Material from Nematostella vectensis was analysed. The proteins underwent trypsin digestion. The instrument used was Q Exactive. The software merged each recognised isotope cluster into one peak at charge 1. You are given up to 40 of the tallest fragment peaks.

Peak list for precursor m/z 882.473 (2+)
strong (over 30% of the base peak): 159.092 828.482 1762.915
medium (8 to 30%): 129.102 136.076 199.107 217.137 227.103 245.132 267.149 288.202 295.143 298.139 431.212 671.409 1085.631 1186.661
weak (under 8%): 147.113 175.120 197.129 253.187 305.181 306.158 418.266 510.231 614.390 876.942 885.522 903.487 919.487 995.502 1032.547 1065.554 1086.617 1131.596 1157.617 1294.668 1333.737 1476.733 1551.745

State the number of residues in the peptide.
Its length is 16 residues.

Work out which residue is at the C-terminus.
Lysine (K)

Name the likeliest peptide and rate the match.
MLWFTGSIPEAIIASK
How sure: firm, 99%
Other candidates: none

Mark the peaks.
| m/z | ion |
|---|---|
| 129.102 | y1-H2O |
| 147.113 | y1 |
| 159.092 | imm. W |
| 217.137 | a2 |
| 245.132 | b2 |
| 298.139 | int PEA |
| 305.181 | y3 |
| 418.266 | y4 |
| 431.212 | b3 |
| 828.482 | y8 |
| 1085.631 | y11 |
| 1186.661 | y12 |
| 1333.737 | y13 |

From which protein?
UBX domain-containing protein 4 (NEMVEDRAFT_v1g100873, A7S1H1), residues 1 to 16.